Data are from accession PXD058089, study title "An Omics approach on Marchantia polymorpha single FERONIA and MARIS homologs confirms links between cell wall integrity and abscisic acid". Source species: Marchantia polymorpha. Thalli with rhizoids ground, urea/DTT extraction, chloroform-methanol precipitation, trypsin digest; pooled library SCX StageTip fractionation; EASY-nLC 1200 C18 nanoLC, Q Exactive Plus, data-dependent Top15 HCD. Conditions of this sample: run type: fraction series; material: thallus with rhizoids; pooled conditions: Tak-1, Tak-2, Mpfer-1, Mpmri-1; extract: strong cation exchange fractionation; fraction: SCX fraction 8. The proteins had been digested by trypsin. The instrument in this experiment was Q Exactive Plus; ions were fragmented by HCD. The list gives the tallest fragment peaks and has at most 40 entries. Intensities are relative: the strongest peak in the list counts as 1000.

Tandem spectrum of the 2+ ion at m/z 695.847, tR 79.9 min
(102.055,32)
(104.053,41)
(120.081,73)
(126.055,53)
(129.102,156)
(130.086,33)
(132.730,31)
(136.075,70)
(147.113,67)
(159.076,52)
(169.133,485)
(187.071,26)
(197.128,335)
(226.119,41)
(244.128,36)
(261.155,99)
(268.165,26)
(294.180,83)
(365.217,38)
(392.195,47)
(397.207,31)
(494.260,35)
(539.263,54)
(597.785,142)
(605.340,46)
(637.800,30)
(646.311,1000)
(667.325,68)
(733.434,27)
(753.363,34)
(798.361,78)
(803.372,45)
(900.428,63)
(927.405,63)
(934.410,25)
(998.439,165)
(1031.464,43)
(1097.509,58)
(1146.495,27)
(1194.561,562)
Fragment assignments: 147.113 [y1], 261.155 [y2], 392.195 [y3], 539.263 [y4], 667.325 [y6], 798.361 [y7], 927.405 [y8], 998.439 [y9], 1097.509 [y10], 1194.561 [y11], 597.785 [y11(2+)], 646.311 [y12(2+)], 197.128 [b2], 294.180 [b3], 129.102 [y1-H2O], 130.086 [y1-NH3], 244.128 [y2-NH3], 637.800 [y12-NH3(2+)], 169.133 [a2], 268.165 [internal-PVA], 365.217 [internal-PPVA], 397.207 [internal-PVAE], 494.260 [internal-PPVAE], 102.055 [imm. E], 104.053 [imm. M], 120.081 [imm. F]
Candidates:
  VPPVAEMGAFMNK: firm, 99%
Modifications: none | Molecular formula: C62H99N15O17S2 | Monoisotopic mass: 1389.6785 Da | Intensity explained: 87% | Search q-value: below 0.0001 | Observed mass: 1389.679 Da | Residues whose order the peaks leave open: G8-A9